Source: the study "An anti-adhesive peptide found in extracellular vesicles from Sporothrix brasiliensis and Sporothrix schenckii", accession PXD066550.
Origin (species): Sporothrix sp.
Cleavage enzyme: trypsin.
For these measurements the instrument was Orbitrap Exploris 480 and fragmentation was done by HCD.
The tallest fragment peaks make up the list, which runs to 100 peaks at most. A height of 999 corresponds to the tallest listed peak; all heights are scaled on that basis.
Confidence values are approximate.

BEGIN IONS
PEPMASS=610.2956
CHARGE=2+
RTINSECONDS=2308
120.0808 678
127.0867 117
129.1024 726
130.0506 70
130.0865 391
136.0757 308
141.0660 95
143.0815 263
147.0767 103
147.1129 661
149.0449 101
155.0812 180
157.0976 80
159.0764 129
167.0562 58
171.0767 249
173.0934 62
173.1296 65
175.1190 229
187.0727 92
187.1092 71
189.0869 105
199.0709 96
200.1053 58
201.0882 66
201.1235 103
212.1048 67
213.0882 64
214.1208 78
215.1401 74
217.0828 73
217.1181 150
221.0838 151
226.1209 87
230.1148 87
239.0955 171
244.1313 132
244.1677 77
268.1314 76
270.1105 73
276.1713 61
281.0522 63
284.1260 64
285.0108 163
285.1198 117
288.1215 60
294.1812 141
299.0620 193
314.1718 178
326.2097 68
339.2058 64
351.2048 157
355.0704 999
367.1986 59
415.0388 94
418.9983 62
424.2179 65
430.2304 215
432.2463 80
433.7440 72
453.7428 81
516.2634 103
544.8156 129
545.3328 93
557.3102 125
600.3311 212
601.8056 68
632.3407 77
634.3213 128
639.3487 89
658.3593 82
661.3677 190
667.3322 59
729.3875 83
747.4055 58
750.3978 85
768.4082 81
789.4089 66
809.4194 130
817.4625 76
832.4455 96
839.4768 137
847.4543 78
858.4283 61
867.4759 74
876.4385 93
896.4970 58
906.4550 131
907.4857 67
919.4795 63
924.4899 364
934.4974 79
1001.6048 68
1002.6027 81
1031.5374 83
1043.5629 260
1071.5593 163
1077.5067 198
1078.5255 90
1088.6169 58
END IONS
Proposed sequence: [Carbamyl]-VGGSSEVEVGEK (toss-up, 40%) or something unlisted (toss-up, 60%)
Precursor neutral mass: 1218.577 Da
Identified fragments: {"y1-18": 129.1024, "y1-17": 130.0865, "b1": 143.0815, "y1": 147.1129, "b2": 200.1053, "y4": 432.2463, "y7": 789.4089, "y8-18": 858.4283, "y8": 876.4385, "y11": 1077.5067}